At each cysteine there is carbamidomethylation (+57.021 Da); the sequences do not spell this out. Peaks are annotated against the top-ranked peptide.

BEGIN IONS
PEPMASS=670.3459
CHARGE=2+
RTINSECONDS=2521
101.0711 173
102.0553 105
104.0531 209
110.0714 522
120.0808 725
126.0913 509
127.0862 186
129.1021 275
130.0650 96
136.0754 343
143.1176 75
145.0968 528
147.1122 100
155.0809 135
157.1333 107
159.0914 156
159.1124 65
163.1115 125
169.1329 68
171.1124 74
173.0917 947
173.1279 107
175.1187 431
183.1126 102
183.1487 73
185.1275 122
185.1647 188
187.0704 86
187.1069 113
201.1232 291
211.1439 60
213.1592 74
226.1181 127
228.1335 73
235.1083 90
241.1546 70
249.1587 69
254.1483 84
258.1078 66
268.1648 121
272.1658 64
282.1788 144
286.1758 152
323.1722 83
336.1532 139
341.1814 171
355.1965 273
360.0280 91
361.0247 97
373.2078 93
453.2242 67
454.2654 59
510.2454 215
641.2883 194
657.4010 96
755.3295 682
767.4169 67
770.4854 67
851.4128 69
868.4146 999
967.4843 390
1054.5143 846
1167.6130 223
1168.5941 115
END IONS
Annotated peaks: 175.1187 = y1 +R; 453.2242 = y3 +FM; 510.2454 = y4 +G; 641.2883 = y5 +M; 755.3295 = y6 +N; 868.4146 = y7 +L; 967.4843 = y8 +V; 1054.5143 = y9 +S; 173.0917 = b2 +TA; 286.1758 = b3 +L; 373.2078 = b4 +S; 155.0809 = b2-18; 268.1648 = b3-18; 355.1965 = b4-18; 454.2654 = b5-18; 145.0968 = a2; 157.1333 = int. AL-28; 159.1124 = int. SV-28; 173.1279 = int. LS-28; 183.1126 = int. LS-18; 185.1275 = int. AL; 185.1647 = int. VL-28; 187.1069 = int. SV; 201.1232 = int. LS; 213.1592 = int. VL; 228.1335 = int. LN; 104.0531 = imm M; 120.0808 = imm F
Assignment: TALSVLNMGFMR
How sure: almost certain
Lower-ranked matches: none
Mods: none; Chemical formula: C58H98N16O16S2; Calculated monoisotopic mass: 1338.6788 Da; Mass error: -1.2 ppm; Source protein: Uncharacterized protein (desD, Q9L069); Organism: Streptomyces coelicolor; Measured neutral mass: 1338.677 Da; Order not fixed by the main ion series: T1-A2, F10-M11

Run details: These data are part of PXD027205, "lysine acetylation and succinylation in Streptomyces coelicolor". organism=Streptomyces coelicolor. Sample conditions: strain: M145; material: mycelium cells; medium: TSB with 50 mM glucose; time: log phase, 2 days. Digested with trypsin. Spectra from Q Exactive HF-X, fragmentation method HCD.